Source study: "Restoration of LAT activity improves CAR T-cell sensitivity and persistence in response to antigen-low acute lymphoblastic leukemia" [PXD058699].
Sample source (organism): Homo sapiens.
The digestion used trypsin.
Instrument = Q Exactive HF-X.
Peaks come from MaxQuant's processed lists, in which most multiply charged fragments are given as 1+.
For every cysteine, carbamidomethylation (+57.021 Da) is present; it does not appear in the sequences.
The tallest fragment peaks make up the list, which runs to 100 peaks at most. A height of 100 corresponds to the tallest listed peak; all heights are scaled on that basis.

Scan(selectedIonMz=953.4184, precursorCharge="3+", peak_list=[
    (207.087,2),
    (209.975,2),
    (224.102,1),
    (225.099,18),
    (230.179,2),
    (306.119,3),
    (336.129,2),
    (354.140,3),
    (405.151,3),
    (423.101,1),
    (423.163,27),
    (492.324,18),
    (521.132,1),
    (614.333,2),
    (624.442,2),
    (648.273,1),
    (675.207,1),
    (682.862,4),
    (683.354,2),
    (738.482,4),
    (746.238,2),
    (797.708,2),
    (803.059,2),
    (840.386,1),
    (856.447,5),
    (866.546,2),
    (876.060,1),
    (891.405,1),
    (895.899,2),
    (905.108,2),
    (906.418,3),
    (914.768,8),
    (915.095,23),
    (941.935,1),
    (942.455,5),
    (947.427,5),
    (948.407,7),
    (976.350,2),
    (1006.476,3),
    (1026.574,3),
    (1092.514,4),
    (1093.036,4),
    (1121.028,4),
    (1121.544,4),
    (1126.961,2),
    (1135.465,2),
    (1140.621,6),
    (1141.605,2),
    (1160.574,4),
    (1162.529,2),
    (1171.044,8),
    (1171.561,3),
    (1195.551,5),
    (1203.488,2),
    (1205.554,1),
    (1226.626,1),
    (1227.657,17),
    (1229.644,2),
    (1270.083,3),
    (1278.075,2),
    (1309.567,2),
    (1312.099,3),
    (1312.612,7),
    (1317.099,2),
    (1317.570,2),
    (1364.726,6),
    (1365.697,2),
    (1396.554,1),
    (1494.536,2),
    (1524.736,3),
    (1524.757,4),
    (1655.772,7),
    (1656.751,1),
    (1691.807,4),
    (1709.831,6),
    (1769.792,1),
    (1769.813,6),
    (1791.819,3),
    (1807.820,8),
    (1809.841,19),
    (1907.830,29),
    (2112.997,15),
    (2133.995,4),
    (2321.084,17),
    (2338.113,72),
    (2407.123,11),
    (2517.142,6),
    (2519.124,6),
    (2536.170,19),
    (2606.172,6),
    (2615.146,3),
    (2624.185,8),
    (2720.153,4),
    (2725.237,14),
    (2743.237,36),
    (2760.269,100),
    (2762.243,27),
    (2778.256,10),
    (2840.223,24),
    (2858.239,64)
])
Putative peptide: HSES(ph)PGATELNMCHSNCQNK(+4)PTLR(+6)
Match probability: 99%
Calculated mass: 2857.2340 Da
Precursor error: -0.2 ppm
Bonds covered: 19 of 23
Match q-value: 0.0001
Organism: Homo sapiens
Observed mass: 2857.233 Da
Residues whose order the peaks leave open: H1-S2, P21-R24
Labelled peaks:
y4	492.324
y5	624.442
y6	738.482
y7	866.546
y8	1026.574
y9	1140.621
y10	1227.657
y10^2+	614.333
y11	1364.726
y11^2+	682.862
y12	1524.736
y13	1655.772
y14	1769.813
y16^2+	1006.476
y17	2112.997
y18^2+	1092.514
y19^2+	1121.028
y20	2338.113
y22^2+	1317.570
b2	225.099
b3	354.140
b4	521.132
b6	675.207
b7	746.238
b9	976.350
b11	1203.488
b13	1494.536
y20-17	2321.084
y20-18^2+	1160.574
y21-98	2407.123
y22-98	2536.170
y23-98^2+	1312.099
b2-18	207.087
b3-18	336.129
b4-98	423.163
b7-98	648.273
b13-98	1396.554
precursor-18^3+	947.427
precursor	2858.239
y23-98^2+ M+1	1312.612